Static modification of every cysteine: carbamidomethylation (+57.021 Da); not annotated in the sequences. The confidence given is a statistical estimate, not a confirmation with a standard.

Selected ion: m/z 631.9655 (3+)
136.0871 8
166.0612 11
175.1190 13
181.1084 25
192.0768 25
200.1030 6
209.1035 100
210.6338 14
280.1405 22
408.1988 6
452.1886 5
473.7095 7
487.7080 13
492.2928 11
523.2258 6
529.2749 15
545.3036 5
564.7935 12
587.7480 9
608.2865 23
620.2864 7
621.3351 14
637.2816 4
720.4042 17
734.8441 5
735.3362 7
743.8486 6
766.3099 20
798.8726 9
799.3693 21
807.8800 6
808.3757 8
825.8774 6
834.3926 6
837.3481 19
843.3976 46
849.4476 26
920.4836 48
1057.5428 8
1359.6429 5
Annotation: b2 209.1035, y8 920.4836, y15(2+) 843.3976, y7 849.4476, a2 181.1084, y16(3+) 608.2865, b3 280.1405, y14-NH3(2+) 799.3693, b7 766.3099, b8 837.3481, y6 720.4042, y9(2+) 529.2749, y5 621.3351, y1 175.1190, b9(2+) 487.7080, y10(2+) 564.7935, y4 492.2928, b11(2+) 587.7480, y14-H2O(2+) 798.8726, y9 1057.5428, y14(2+)+i 808.3757, y13-NH3(2+) 735.3362, y13(2+) 743.8486, y15-H2O(2+) 834.3926, b10(2+) 523.2258, AQ internal 200.1030, y14(2+) 807.8800, b4 408.1988, y13-H2O(2+) 734.8441, b12(2+) 637.2816
Top candidate: AHAQQDDAHAEVEFVAR
Posterior probability: 99%
PTMs: none | Chemical formula: C80H120N26O28 | Theoretical neutral mass: 1892.8765 Da | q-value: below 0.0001 | From protein: UPF0225 protein H16_A0175 (H16_A0175, Q0KF94) | Location: 88-104 | Species: Cupriavidus necator | Neutral mass: 1892.875 Da | Order not fixed by the main ion series: Q5-D7, F14-A16

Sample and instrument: The sample was prepared from Cupriavidus necator H16. Sample conditions: strain: H16 (DSM 428); genome: GCA_000009285.2; material: whole cells; setting: chemostat steady state; medium: minimal medium, ammonium limitation (fructose carbon source); dilution rate: 0.20 per hour. The proteins had been digested by trypsin. Fragmentation: HCD; instrument: Q Exactive HF.